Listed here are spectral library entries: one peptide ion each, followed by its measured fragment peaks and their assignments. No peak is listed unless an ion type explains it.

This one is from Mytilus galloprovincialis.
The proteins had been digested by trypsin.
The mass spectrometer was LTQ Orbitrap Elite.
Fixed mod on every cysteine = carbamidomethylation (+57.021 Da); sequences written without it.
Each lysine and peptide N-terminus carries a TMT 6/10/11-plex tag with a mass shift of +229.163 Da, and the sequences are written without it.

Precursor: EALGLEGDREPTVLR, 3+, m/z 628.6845
(1324.681;44) = y12-NH3
(1154.578;13) = y10-NH3
(1025.535;33) = y9-NH3
(1014.532;22) = b8
(899.500;14) = b7
(853.489;17) = y7-NH3
(842.483;23) = b6
(714.420;28) = y6
(713.442;22) = b5
(600.356;100) = b4
(585.372;90) = y5
(543.335;24) = b3
(430.251;38) = b2
(359.214;21) = b1
(271.177;16) = y2-NH3
(230.171;59) = cleaved tag
(175.120;78) = y1
(158.093;13) = y1-NH3
Chance of being right: 0.99

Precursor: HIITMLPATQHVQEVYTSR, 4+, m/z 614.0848
(1347.656;17) = y11
(1246.621;22) = y10
(1229.579;9) = y10-NH3
(1118.555;78) = y9
(981.500;100) = y8
(882.432;89) = y7
(825.484;23) = b5
(807.476;9) = b5-H2O
(754.371;31) = y6
(694.444;68) = b4
(676.433;31) = b4-H2O
(634.329;9) = PATQHV internal
(625.332;12) = y5
(593.396;40) = b3
(535.262;16) = PATQH internal
(526.262;13) = y4
(480.313;88) = b2
(452.319;8) = a2
(398.203;8) = PATQ internal
(367.229;85) = b1
(367.173;8) = TQH internal
(363.199;6) = y3
(339.234;6) = a1
(270.145;6) = PAT internal
(230.170;37) = cleaved tag
(175.118;20) = y1
(169.097;16) = PA internal
(141.102;13) = PA-CO internal
(136.075;12) = Y immonium
(110.071;38) = H immonium
(104.053;15) = M immonium
Chance of being right: 0.99

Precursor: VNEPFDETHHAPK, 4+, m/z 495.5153
(681.426;24) = y4
(590.243;3) = PFDET internal
(572.325;80) = b3
(555.297;6) = b3-NH3
(554.313;3) = b3-H2O
(544.366;46) = y3
(544.329;35) = a3
(483.184;8) = DETH internal
(473.329;100) = y2
(443.282;81) = b2
(415.288;8) = a2
(376.276;26) = y1
(346.163;3) = HHA internal
(329.239;24) = b1
(301.243;11) = a1
(275.125;4) = HH internal
(263.102;3) = FD internal
(239.114;4) = TH internal
(230.170;41) = cleaved tag
(211.119;4) = TH-CO internal
(209.103;5) = HA internal
(181.109;3) = HA-CO internal
(120.081;11) = F immonium
(110.071;47) = H immonium
(102.055;17) = E immonium
Chance of being right: 0.99

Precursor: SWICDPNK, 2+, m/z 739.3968
(1102.515;6) = b7
(975.511;8) = y6
(891.423;75) = b5
(862.430;15) = y5
(776.399;9) = b4
(616.366;15) = b3
(587.372;100) = y3
(503.283;29) = b2
(475.289;17) = a2
(376.276;16) = y1
(317.203;28) = b1
(289.208;11) = a1
(230.171;65) = cleaved tag
(159.092;6) = W immonium
Chance of being right: 0.99